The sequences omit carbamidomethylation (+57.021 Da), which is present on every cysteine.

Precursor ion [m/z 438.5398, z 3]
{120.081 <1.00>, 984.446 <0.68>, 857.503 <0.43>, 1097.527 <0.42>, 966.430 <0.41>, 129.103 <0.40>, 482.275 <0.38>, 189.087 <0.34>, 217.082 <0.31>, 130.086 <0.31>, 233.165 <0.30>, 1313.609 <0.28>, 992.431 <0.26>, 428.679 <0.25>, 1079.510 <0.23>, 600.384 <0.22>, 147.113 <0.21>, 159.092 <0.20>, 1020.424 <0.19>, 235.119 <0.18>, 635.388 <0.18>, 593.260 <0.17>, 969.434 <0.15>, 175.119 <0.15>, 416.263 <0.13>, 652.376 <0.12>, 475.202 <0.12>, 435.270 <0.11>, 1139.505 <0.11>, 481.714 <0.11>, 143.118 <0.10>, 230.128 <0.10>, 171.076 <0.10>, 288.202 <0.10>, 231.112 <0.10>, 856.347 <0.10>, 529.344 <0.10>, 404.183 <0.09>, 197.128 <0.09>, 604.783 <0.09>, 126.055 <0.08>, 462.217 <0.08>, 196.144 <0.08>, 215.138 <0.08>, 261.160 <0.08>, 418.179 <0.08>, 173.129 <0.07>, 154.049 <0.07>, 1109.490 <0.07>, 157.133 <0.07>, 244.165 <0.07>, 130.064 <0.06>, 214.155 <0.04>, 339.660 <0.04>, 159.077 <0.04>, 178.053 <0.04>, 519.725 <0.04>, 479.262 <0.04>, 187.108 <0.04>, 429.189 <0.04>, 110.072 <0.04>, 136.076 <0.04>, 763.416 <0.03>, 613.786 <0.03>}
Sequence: SEIPAAVEGGAFK with a calcium ion in place of two protons (+37.947 Da); the site is not settled [probable]
From protein: 60S ribosomal protein L13 (BJF96_g9689, A0A2J8E699)
Location: 171-183
Species: Verticillium dahliae
Measured neutral mass: 1312.598 Da
Peak labels: 120.081 Imm-F | 984.446 y10 | 1097.527 y11 | 966.430 y10-H2O | 129.103 y1-H2O | 189.087 a2 | 217.082 b2 | 130.086 y1-NH3 | 1313.609 precursor | 992.431 a11 | 1079.510 y11-H2O | 147.113 y1 | 1020.424 b11 | 604.783 y12-H2O++ | 479.262 y5 | 613.786 y12++

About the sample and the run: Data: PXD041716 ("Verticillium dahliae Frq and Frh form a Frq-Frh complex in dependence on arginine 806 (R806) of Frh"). Organism of origin: Verticillium dahliae JR2. Recorded for this sample: strain: JR2; material: mycelium; medium: simulated xylem medium; time: 2 days; extract: GFP pull-down eluate. The digest was prepared with trypsin. The measurements were made on Q Exactive HF. Processing: isotope clusters collapsed and converted to charge 1; other peaks left as measured.